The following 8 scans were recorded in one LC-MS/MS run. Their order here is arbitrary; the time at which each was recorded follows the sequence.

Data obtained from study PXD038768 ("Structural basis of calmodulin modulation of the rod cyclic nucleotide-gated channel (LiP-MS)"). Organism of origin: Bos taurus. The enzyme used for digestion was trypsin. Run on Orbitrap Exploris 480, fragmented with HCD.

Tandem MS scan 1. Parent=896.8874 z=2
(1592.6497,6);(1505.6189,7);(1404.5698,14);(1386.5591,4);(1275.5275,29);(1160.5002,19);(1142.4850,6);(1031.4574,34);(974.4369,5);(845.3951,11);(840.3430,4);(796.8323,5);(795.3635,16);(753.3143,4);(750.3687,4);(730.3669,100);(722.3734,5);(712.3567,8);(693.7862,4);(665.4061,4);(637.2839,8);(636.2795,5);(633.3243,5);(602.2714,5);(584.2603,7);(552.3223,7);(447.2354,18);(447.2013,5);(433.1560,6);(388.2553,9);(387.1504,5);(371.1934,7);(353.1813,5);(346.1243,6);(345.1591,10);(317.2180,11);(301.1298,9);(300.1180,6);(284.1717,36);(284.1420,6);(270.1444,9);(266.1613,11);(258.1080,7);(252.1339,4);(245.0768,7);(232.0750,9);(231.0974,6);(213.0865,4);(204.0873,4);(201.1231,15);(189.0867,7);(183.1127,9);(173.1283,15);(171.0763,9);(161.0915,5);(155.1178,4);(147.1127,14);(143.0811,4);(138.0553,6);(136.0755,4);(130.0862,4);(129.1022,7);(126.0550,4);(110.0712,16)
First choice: LSSTEDEGEDPWYHK
How sure: secure
Identified fragments:
(1592.6497,6) = y13;(1505.6189,7) = y12;(1404.5698,14) = y11;(1386.5591,4) = y11-H2O;(1275.5275,29) = y10;(1160.5002,19) = y9;(1142.4850,6) = y9-H2O;(1031.4574,34) = y8;(974.4369,5) = y7;(845.3951,11) = y6;(840.3430,4) = y14²⁺;(796.8323,5) = y13²⁺;(795.3635,16) = ?;(753.3143,4) = y12²⁺;(750.3687,4) = ?;(730.3669,100) = y5;(722.3734,5) = ?;(712.3567,8) = ?;(693.7862,4) = y11-H2O²⁺;(665.4061,4) = ?;(637.2839,8) = ?;(636.2795,5) = ?;(633.3243,5) = ?;(602.2714,5) = ?;(584.2603,7) = internal-PWYH;(552.3223,7) = ?;(447.2354,18) = y3;(447.2013,5) = internal-PWY;(433.1560,6) = internal-STED;(388.2553,9) = ?;(387.1504,5) = ?;(371.1934,7) = b4-H2O;(353.1813,5) = ?;(346.1243,6) = internal-TED;(345.1591,10) = ?;(317.2180,11) = ?;(301.1298,9) = internal-YH;(300.1180,6) = ?;(284.1717,36) = y2;(284.1420,6) = internal-PW;(270.1444,9) = b3-H2O;(266.1613,11) = y2-H2O;(258.1080,7) = ?;(252.1339,4) = ?;(245.0768,7) = internal-ED;(232.0750,9) = ?;(231.0974,6) = internal-TE;(213.0865,4) = internal-DP;(204.0873,4) = ?;(201.1231,15) = b2;(189.0867,7) = internal-ST;(183.1127,9) = b2-H2O;(173.1283,15) = a2;(171.0763,9) = internal-ST-H2O;(161.0915,5) = internal-ST-CO;(155.1178,4) = ?;(147.1127,14) = y1;(143.0811,4) = ?;(138.0553,6) = ?;(136.0755,4) = imm. Y;(130.0862,4) = y1-NH3;(129.1022,7) = y1-H2O;(126.0550,4) = ?;(110.0712,16) = imm. H
RT (min): 52.3

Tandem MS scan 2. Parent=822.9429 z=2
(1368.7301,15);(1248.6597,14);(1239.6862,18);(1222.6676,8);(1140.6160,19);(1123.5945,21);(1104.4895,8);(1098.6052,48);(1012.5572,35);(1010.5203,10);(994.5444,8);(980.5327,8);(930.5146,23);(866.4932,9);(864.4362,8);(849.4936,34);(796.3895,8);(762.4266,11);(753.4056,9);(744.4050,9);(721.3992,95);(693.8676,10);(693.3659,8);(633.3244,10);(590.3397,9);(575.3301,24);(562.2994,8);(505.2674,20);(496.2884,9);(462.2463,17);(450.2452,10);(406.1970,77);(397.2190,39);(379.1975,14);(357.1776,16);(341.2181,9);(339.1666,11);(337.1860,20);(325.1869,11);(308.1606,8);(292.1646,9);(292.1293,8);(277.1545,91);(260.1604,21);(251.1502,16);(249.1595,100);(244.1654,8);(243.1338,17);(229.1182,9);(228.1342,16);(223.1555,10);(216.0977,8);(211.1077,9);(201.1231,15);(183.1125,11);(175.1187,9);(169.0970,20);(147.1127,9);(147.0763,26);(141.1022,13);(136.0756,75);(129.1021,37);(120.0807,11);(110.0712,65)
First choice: YLEVQYKPQVHIQ
How sure: secure
Identified fragments:
(1368.7301,15) = y11;(1248.6597,14) = b10;(1239.6862,18) = y10;(1222.6676,8) = y10-NH3;(1140.6160,19) = y9;(1123.5945,21) = y9-NH3;(1104.4895,8) = ?;(1098.6052,48) = ?;(1012.5572,35) = y8;(1010.5203,10) = ?;(994.5444,8) = ?;(980.5327,8) = ?;(930.5146,23) = ?;(866.4932,9) = ?;(864.4362,8) = ?;(849.4936,34) = y7;(796.3895,8) = b6;(762.4266,11) = ?;(753.4056,9) = ?;(744.4050,9) = ?;(721.3992,95) = y6;(693.8676,10) = b11²⁺ M+1;(693.3659,8) = b11²⁺;(633.3244,10) = b5;(590.3397,9) = ?;(575.3301,24) = internal-PQVHI;(562.2994,8) = y9-NH3²⁺;(505.2674,20) = b4;(496.2884,9) = y4;(462.2463,17) = internal-PQVH;(450.2452,10) = ?;(406.1970,77) = b3;(397.2190,39) = y3;(379.1975,14) = ?;(357.1776,16) = internal-EVQ;(341.2181,9) = ?;(339.1666,11) = internal-EVQ-H2O;(337.1860,20) = ?;(325.1869,11) = internal-PQV;(308.1606,8) = ?;(292.1646,9) = internal-YK;(292.1293,8) = internal-QY;(277.1545,91) = b2;(260.1604,21) = y2;(251.1502,16) = internal-HI;(249.1595,100) = a2;(244.1654,8) = ?;(243.1338,17) = y2-NH3;(229.1182,9) = internal-EV;(228.1342,16) = internal-VQ;(223.1555,10) = internal-HI-CO;(216.0977,8) = ?;(211.1077,9) = internal-EV-H2O;(201.1231,15) = internal-EV-CO;(183.1125,11) = ?;(175.1187,9) = ?;(169.0970,20) = ?;(147.1127,9) = ?;(147.0763,26) = y1;(141.1022,13) = ?;(136.0756,75) = imm. Y;(129.1021,37) = ?;(120.0807,11) = ?;(110.0712,65) = imm. H
RT (min): 72.3

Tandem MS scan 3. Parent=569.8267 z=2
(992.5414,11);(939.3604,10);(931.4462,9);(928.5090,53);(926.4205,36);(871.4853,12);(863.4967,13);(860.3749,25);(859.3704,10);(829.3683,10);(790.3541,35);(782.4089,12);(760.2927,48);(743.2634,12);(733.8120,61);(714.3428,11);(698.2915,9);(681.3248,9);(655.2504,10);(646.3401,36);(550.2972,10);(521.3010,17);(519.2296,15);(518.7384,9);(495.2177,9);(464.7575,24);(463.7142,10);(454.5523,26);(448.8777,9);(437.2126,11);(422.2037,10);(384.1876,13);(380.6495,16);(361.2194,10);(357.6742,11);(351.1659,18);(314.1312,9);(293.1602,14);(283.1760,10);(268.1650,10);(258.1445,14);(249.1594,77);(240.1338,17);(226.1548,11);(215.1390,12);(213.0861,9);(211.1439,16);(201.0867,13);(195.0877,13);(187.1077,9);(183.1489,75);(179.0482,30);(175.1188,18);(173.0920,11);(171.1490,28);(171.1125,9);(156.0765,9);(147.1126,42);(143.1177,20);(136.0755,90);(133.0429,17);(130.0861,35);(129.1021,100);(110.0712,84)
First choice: PIGPKPTTAEK
How sure: secure
Identified fragments:
(992.5414,11) = b10;(939.3604,10) = ?;(931.4462,9) = ?;(928.5090,53) = y9;(926.4205,36) = ?;(871.4853,12) = y8;(863.4967,13) = b9;(860.3749,25) = ?;(859.3704,10) = ?;(829.3683,10) = ?;(790.3541,35) = ?;(782.4089,12) = ?;(760.2927,48) = ?;(743.2634,12) = ?;(733.8120,61) = ?;(714.3428,11) = ?;(698.2915,9) = ?;(681.3248,9) = ?;(655.2504,10) = ?;(646.3401,36) = y6;(550.2972,10) = ?;(521.3010,17) = y10²⁺;(519.2296,15) = ?;(518.7384,9) = ?;(495.2177,9) = ?;(464.7575,24) = y9²⁺;(463.7142,10) = ?;(454.5523,26) = ?;(448.8777,9) = ?;(437.2126,11) = ?;(422.2037,10) = ?;(384.1876,13) = ?;(380.6495,16) = ?;(361.2194,10) = ?;(357.6742,11) = ?;(351.1659,18) = ?;(314.1312,9) = ?;(293.1602,14) = ?;(283.1760,10) = internal-GPK;(268.1650,10) = b3;(258.1445,14) = y2-H2O;(249.1594,77) = ?;(240.1338,17) = ?;(226.1548,11) = ?;(215.1390,12) = ?;(213.0861,9) = ?;(211.1439,16) = b2;(201.0867,13) = ?;(195.0877,13) = ?;(187.1077,9) = ?;(183.1489,75) = a2;(179.0482,30) = ?;(175.1188,18) = ?;(173.0920,11) = ?;(171.1490,28) = ?;(171.1125,9) = ?;(156.0765,9) = ?;(147.1126,42) = y1;(143.1177,20) = ?;(136.0755,90) = ?;(133.0429,17) = ?;(130.0861,35) = y1-NH3;(129.1021,100) = y1-H2O;(110.0712,84) = ?
RT (min): 22.8

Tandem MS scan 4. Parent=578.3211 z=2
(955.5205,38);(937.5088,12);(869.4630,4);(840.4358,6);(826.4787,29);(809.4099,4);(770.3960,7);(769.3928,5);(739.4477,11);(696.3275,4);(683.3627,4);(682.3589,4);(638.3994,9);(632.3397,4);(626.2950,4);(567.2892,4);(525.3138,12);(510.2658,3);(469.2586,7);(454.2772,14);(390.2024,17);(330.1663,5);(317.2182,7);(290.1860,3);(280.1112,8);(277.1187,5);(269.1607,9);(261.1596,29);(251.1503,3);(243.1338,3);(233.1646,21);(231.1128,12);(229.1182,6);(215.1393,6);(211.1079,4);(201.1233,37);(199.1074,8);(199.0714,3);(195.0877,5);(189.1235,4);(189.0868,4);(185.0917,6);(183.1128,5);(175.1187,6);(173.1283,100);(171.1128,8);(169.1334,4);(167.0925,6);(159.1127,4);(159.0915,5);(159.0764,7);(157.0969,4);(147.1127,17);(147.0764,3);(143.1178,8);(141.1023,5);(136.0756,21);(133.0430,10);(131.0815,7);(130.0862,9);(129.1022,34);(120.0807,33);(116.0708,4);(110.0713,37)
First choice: SLESTLAHGLK
How sure: secure
Identified fragments:
(955.5205,38) = y9;(937.5088,12) = y9-H2O;(869.4630,4) = ?;(840.4358,6) = ?;(826.4787,29) = y8;(809.4099,4) = ?;(770.3960,7) = ?;(769.3928,5) = ?;(739.4477,11) = y7;(696.3275,4) = ?;(683.3627,4) = ?;(682.3589,4) = ?;(638.3994,9) = y6;(632.3397,4) = ?;(626.2950,4) = ?;(567.2892,4) = ?;(525.3138,12) = y5;(510.2658,3) = ?;(469.2586,7) = y9-H2O²⁺;(454.2772,14) = y4;(390.2024,17) = ?;(330.1663,5) = b3;(317.2182,7) = y3;(290.1860,3) = ?;(280.1112,8) = ?;(277.1187,5) = ?;(269.1607,9) = ?;(261.1596,29) = ?;(251.1503,3) = ?;(243.1338,3) = internal-LE;(233.1646,21) = ?;(231.1128,12) = ?;(229.1182,6) = ?;(215.1393,6) = internal-TL;(211.1079,4) = ?;(201.1233,37) = b2;(199.1074,8) = ?;(199.0714,3) = ?;(195.0877,5) = internal-HG;(189.1235,4) = ?;(189.0868,4) = internal-ST;(185.0917,6) = ?;(183.1128,5) = b2-H2O;(175.1187,6) = ?;(173.1283,100) = a2;(171.1128,8) = internal-GL;(169.1334,4) = ?;(167.0925,6) = internal-HG-CO;(159.1127,4) = ?;(159.0915,5) = ?;(159.0764,7) = ?;(157.0969,4) = ?;(147.1127,17) = y1;(147.0764,3) = ?;(143.1178,8) = internal-GL-CO;(141.1023,5) = ?;(136.0756,21) = ?;(133.0430,10) = ?;(131.0815,7) = ?;(130.0862,9) = y1-NH3;(129.1022,34) = y1-H2O;(120.0807,33) = ?;(116.0708,4) = ?;(110.0713,37) = imm. H
RT (min): 67.3

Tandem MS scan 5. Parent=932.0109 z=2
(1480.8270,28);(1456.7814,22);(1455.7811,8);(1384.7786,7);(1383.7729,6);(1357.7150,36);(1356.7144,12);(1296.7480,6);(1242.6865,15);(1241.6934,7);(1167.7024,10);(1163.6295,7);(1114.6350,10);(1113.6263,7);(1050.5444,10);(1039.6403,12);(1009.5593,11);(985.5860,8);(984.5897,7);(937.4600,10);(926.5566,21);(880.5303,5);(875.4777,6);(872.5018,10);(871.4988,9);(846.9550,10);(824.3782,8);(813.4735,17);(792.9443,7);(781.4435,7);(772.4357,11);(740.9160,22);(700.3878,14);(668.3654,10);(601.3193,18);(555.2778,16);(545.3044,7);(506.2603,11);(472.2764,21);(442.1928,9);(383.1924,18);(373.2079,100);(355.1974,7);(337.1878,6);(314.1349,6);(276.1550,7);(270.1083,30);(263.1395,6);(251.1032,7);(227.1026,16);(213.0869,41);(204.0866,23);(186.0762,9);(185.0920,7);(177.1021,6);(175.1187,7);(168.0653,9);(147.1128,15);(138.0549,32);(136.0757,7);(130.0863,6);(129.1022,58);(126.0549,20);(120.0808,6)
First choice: LGPDPSEQILLVEVPEK
How sure: secure
Identified fragments:
(1480.8270,28) = y13;(1456.7814,22) = ?;(1455.7811,8) = ?;(1384.7786,7) = y12 M+1;(1383.7729,6) = y12;(1357.7150,36) = ?;(1356.7144,12) = ?;(1296.7480,6) = y11;(1242.6865,15) = ?;(1241.6934,7) = ?;(1167.7024,10) = y10;(1163.6295,7) = b11;(1114.6350,10) = ?;(1113.6263,7) = ?;(1050.5444,10) = b10;(1039.6403,12) = y9;(1009.5593,11) = ?;(985.5860,8) = ?;(984.5897,7) = ?;(937.4600,10) = b9;(926.5566,21) = y8;(880.5303,5) = ?;(875.4777,6) = ?;(872.5018,10) = ?;(871.4988,9) = ?;(846.9550,10) = y15²⁺;(824.3782,8) = b8;(813.4735,17) = y7;(792.9443,7) = ?;(781.4435,7) = ?;(772.4357,11) = ?;(740.9160,22) = y13²⁺;(700.3878,14) = y6;(668.3654,10) = internal-PSEQIL;(601.3193,18) = y5;(555.2778,16) = internal-PSEQI;(545.3044,7) = ?;(506.2603,11) = ?;(472.2764,21) = y4;(442.1928,9) = internal-PSEQ;(383.1924,18) = b4;(373.2079,100) = y3;(355.1974,7) = y3-H2O;(337.1878,6) = ?;(314.1349,6) = internal-PSE;(276.1550,7) = y2;(270.1083,30) = internal-GPD;(263.1395,6) = ?;(251.1032,7) = ?;(227.1026,16) = internal-PE;(213.0869,41) = internal-PD;(204.0866,23) = ?;(186.0762,9) = ?;(185.0920,7) = internal-PS;(177.1021,6) = ?;(175.1187,7) = ?;(168.0653,9) = ?;(147.1128,15) = y1;(138.0549,32) = ?;(136.0757,7) = ?;(130.0863,6) = y1-NH3;(129.1022,58) = y1-H2O;(126.0549,20) = ?;(120.0808,6) = ?
RT (min): 108.0

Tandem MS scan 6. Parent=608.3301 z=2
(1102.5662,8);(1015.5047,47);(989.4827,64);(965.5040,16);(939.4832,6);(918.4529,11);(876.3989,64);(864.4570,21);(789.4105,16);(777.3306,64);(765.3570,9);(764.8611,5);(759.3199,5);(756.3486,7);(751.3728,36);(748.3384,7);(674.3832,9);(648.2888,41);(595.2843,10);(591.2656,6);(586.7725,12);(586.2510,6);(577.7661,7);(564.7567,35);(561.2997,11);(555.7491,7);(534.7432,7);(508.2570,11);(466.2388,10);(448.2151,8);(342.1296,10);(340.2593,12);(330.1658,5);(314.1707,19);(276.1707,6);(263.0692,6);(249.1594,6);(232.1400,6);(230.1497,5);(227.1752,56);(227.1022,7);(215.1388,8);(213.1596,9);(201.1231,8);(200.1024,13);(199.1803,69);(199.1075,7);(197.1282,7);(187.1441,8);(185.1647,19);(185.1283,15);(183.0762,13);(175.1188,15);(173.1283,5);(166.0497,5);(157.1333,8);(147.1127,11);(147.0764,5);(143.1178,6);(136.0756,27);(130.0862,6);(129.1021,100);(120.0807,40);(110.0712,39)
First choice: LIIVEGC[Carbamidomethyl]QRQ
How sure: secure
Identified fragments:
(1102.5662,8) = y9;(1015.5047,47) = ?;(989.4827,64) = y8;(965.5040,16) = ?;(939.4832,6) = ?;(918.4529,11) = ?;(876.3989,64) = y7;(864.4570,21) = ?;(789.4105,16) = ?;(777.3306,64) = y6;(765.3570,9) = ?;(764.8611,5) = ?;(759.3199,5) = y6-H2O;(756.3486,7) = ?;(751.3728,36) = ?;(748.3384,7) = ?;(674.3832,9) = ?;(648.2888,41) = y5;(595.2843,10) = ?;(591.2656,6) = y4;(586.7725,12) = ?;(586.2510,6) = ?;(577.7661,7) = ?;(564.7567,35) = ?;(561.2997,11) = ?;(555.7491,7) = ?;(534.7432,7) = ?;(508.2570,11) = ?;(466.2388,10) = ?;(448.2151,8) = ?;(342.1296,10) = ?;(340.2593,12) = b3;(330.1658,5) = ?;(314.1707,19) = ?;(276.1707,6) = ?;(263.0692,6) = ?;(249.1594,6) = ?;(232.1400,6) = ?;(230.1497,5) = ?;(227.1752,56) = b2;(227.1022,7) = ?;(215.1388,8) = ?;(213.1596,9) = ?;(201.1231,8) = ?;(200.1024,13) = ?;(199.1803,69) = a2;(199.1075,7) = ?;(197.1282,7) = ?;(187.1441,8) = ?;(185.1647,19) = ?;(185.1283,15) = ?;(183.0762,13) = ?;(175.1188,15) = ?;(173.1283,5) = ?;(166.0497,5) = ?;(157.1333,8) = ?;(147.1127,11) = ?;(147.0764,5) = y1;(143.1178,6) = ?;(136.0756,27) = ?;(130.0862,6) = ?;(129.1021,100) = ?;(120.0807,40) = ?;(110.0712,39) = ?
RT (min): 54.8

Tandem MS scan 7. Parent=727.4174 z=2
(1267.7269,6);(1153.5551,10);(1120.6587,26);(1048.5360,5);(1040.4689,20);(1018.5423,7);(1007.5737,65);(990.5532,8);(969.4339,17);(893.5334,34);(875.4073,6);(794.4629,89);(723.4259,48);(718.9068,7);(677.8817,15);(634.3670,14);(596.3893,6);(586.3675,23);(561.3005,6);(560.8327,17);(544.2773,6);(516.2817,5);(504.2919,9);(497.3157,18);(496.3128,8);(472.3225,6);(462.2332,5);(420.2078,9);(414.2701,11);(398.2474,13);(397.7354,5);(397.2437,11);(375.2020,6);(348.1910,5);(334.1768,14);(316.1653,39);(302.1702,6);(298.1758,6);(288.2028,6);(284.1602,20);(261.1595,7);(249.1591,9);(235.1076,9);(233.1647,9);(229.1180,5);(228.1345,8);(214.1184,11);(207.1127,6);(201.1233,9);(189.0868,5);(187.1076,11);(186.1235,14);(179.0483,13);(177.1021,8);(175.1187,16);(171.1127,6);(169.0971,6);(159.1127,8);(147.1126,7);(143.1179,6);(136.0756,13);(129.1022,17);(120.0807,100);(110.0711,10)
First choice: VSFLNVAHNAILR
How sure: secure
Identified fragments:
(1267.7269,6) = y11;(1153.5551,10) = ?;(1120.6587,26) = y10;(1048.5360,5) = ?;(1040.4689,20) = ?;(1018.5423,7) = ?;(1007.5737,65) = y9;(990.5532,8) = y9-NH3;(969.4339,17) = ?;(893.5334,34) = y8;(875.4073,6) = ?;(794.4629,89) = y7;(723.4259,48) = y6;(718.9068,7) = p-NH3²⁺;(677.8817,15) = y12²⁺;(634.3670,14) = y11²⁺;(596.3893,6) = ?;(586.3675,23) = y5;(561.3005,6) = b5;(560.8327,17) = y10²⁺;(544.2773,6) = b5-NH3;(516.2817,5) = ?;(504.2919,9) = y9²⁺;(497.3157,18) = ?;(496.3128,8) = ?;(472.3225,6) = y4;(462.2332,5) = internal-SFLN;(420.2078,9) = ?;(414.2701,11) = ?;(398.2474,13) = ?;(397.7354,5) = y7²⁺;(397.2437,11) = ?;(375.2020,6) = internal-FLN;(348.1910,5) = internal-SFL;(334.1768,14) = b3;(316.1653,39) = b3-H2O;(302.1702,6) = ?;(298.1758,6) = ?;(288.2028,6) = y2;(284.1602,20) = ?;(261.1595,7) = internal-FL;(249.1591,9) = ?;(235.1076,9) = internal-SF;(233.1647,9) = internal-FL-CO;(229.1180,5) = ?;(228.1345,8) = internal-LN;(214.1184,11) = internal-NV;(207.1127,6) = internal-SF-CO;(201.1233,9) = ?;(189.0868,5) = ?;(187.1076,11) = b2;(186.1235,14) = internal-NV-CO;(179.0483,13) = ?;(177.1021,8) = ?;(175.1187,16) = y1;(171.1127,6) = internal-VA;(169.0971,6) = b2-H2O;(159.1127,8) = a2;(147.1126,7) = ?;(143.1179,6) = internal-VA-CO;(136.0756,13) = ?;(129.1022,17) = ?;(120.0807,100) = imm. F;(110.0711,10) = imm. H
RT (min): 95.1

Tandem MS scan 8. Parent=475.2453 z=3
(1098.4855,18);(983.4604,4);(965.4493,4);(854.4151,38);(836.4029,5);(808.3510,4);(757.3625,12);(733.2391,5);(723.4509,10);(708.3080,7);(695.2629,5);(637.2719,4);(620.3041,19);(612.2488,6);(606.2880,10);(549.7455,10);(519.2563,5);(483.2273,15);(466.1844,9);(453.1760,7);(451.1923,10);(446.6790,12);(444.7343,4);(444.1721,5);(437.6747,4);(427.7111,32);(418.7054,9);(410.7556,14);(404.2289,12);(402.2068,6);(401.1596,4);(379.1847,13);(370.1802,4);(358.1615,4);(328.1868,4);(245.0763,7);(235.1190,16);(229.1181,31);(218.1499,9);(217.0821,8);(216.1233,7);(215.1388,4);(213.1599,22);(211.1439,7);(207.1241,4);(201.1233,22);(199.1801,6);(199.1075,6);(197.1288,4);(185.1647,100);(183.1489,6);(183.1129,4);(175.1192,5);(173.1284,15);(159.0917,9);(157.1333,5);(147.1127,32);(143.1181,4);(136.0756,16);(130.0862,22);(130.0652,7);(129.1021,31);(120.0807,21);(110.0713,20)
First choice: LVIDEPHTDWAK
How sure: secure
Identified fragments:
(1098.4855,18) = y9;(983.4604,4) = y8;(965.4493,4) = y8-H2O;(854.4151,38) = y7;(836.4029,5) = y7-H2O;(808.3510,4) = ?;(757.3625,12) = y6;(733.2391,5) = ?;(723.4509,10) = ?;(708.3080,7) = internal-PHTDWA;(695.2629,5) = ?;(637.2719,4) = internal-PHTDW;(620.3041,19) = y5;(612.2488,6) = ?;(606.2880,10) = y10²⁺;(549.7455,10) = y9²⁺;(519.2563,5) = y4;(483.2273,15) = y8-H2O²⁺;(466.1844,9) = ?;(453.1760,7) = ?;(451.1923,10) = internal-PHTD;(446.6790,12) = ?;(444.7343,4) = ?;(444.1721,5) = ?;(437.6747,4) = ?;(427.7111,32) = y7²⁺;(418.7054,9) = y7-H2O²⁺;(410.7556,14) = ?;(404.2289,12) = y3;(402.2068,6) = ?;(401.1596,4) = ?;(379.1847,13) = y6²⁺;(370.1802,4) = y6-H2O²⁺;(358.1615,4) = internal-IDE;(328.1868,4) = internal-VID;(245.0763,7) = internal-DE;(235.1190,16) = internal-PH;(229.1181,31) = internal-ID;(218.1499,9) = y2;(217.0821,8) = internal-TD;(216.1233,7) = ?;(215.1388,4) = ?;(213.1599,22) = b2;(211.1439,7) = ?;(207.1241,4) = internal-PH-CO;(201.1233,22) = y2-NH3;(199.1801,6) = ?;(199.1075,6) = ?;(197.1288,4) = ?;(185.1647,100) = a2;(183.1489,6) = ?;(183.1129,4) = ?;(175.1192,5) = ?;(173.1284,15) = ?;(159.0917,9) = imm. W;(157.1333,5) = ?;(147.1127,32) = y1;(143.1181,4) = ?;(136.0756,16) = ?;(130.0862,22) = y1-NH3;(130.0652,7) = ?;(129.1021,31) = y1-H2O;(120.0807,21) = ?;(110.0713,20) = imm. H
RT (min): 68.7